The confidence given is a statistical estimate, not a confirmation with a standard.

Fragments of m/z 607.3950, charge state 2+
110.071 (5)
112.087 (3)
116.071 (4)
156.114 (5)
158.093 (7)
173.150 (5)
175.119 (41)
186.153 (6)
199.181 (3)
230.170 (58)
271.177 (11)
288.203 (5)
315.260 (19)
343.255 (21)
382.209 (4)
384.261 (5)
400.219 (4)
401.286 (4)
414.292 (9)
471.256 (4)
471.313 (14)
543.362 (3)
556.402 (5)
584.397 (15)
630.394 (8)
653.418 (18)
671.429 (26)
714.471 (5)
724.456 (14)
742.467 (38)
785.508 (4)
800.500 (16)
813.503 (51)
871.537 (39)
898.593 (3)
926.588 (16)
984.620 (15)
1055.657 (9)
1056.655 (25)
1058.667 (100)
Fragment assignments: 175.119: y1 +R, 288.203: y2 +L, 401.286: y3 +L, 543.362: y5 +AA, 630.394: y6 +S, 800.500: y8 +GL, 871.537: y9 +A, 343.255: b1 +(+229.16)-L, 414.292: b2 +A, 471.313: b3 +G, 584.397: b4 +L, 671.429: b5 +S, 742.467: b6 +A, 813.503: b7 +A, 926.588: b8 +L, 158.093: y1-NH3, 271.177: y2-NH3, 384.261: y3-NH3, 653.418: b5-H2O, 724.456: b6-H2O, 315.260: a1, 556.402: a4, 714.471: a6, 785.508: a7, 898.593: a8, 112.087: immonium R-NH3, 230.170: whole tag
Candidate peptides: {"(+229.16)-LAGLSAALLR": "firm"}
Molecular formula: C52[13C]4H101N14[15N]O14; Calculated monoisotopic mass: 1212.7757 Da; Explained intensity: 71%; Cleavages seen: 9 of 9; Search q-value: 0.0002; Protein match: Succinate-semialdehyde dehydrogenase, mitochondrial (ALDH5A1, P51649); Residues: 51-60; Observed mass: 1212.775 Da

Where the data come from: Derived from Homo sapiens. Conditions of this sample: material: secretome (cell culture supernatant). Digestion was done with trypsin. Analysis was carried out on Q Exactive.